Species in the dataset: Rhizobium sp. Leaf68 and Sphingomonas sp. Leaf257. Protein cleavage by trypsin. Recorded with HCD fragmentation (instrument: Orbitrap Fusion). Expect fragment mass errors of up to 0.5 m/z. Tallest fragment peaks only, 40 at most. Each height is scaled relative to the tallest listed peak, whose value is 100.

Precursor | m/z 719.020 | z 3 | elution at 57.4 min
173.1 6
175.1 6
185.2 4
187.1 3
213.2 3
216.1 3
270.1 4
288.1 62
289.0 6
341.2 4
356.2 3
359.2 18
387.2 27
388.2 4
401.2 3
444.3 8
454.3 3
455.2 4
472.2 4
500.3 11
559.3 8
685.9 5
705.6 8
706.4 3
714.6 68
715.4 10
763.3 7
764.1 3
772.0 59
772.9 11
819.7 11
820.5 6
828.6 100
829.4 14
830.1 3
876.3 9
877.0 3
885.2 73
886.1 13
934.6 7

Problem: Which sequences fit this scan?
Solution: DGDVIIDGGNSFYKDDIRR (high)

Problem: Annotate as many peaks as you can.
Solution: 173.1 [b2] | 175.1 [y1] | 270.1 [b3-H2O] | 288.1 [b3] | 359.2 [a4] | 387.2 [b4] | 388.2 [b4 isotope] | 444.3 [y3] | 472.2 [a5] | 500.3 [b5] | 559.3 [y4] | 685.9 [y11++] | 714.6 [y12++] | 772.0 [y13++] | 819.7 [y14-H2O++] | 828.6 [y14++] | 876.3 [y15-H2O++ or y15-NH3++] | 885.2 [y15++] | 934.6 [y16++]

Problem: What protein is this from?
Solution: Decarboxylating 6-phosphogluconate dehydrogenase (gnd, A0ABU5LTV5, Sphingomonas sanguinis), residues 86 to 104.